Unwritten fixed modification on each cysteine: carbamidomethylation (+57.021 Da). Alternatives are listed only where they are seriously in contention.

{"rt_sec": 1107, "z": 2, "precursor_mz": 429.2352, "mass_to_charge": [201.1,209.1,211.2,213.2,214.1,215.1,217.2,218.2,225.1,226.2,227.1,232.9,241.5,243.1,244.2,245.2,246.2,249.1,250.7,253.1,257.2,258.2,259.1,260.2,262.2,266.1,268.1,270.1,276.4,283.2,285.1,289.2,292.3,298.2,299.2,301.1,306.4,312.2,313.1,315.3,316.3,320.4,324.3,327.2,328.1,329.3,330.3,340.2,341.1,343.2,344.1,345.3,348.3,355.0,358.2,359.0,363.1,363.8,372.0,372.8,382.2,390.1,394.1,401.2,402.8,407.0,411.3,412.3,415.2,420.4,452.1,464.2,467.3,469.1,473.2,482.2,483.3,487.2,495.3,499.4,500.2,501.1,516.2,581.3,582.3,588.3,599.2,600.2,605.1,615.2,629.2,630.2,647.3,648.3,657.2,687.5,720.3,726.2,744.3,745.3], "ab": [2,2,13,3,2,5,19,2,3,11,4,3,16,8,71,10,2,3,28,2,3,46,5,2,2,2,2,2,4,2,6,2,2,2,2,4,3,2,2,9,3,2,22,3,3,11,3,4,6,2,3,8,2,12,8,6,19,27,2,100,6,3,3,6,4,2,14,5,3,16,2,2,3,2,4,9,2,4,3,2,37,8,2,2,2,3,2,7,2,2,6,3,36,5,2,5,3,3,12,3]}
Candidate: LPFHSTR
Probability: 0.95
Molecular formula: C39H60N12O10
Calculated monoisotopic mass: 856.4555 Da
Precursor mass error: +0.4 ppm
Share of listed intensity explained: 45%
Bond coverage: 4 of 6
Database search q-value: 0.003
Taxon: Bacillus subtilis
Neutral mass: 856.456 Da
Annotation: 211.2: b2 | 250.7: y4(2+) | 315.3: y5-H2O(2+) | 324.3: y5(2+) | 340.2: b3-H2O | 358.2: b3 | 363.1: y3 | 363.8: y6-H2O(2+) | 372.8: y6(2+) | 420.4: precursor-H2O(2+) | 482.2: y4-H2O | 483.3: y4-H2O isotope | 495.3: b4 | 500.2: y4 | 501.1: y4 isotope | 647.3: y5 | 648.3: y5 isotope | 744.3: y6 | 745.3: y6 isotope

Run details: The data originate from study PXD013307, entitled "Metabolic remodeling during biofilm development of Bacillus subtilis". The analysed material came from Bacillus subtilis subsp. subtilis NCIB 3610 = ATCC 6051 = DSM 10. The sample: strain: NCIB 3610; material: pellicle biofilm cells; time: 32 h. The protein sample was treated with trypsin for digestion. The data were collected using HCD fragmentation. Fragments were measured at unit resolution, so match them within 0.5 m/z.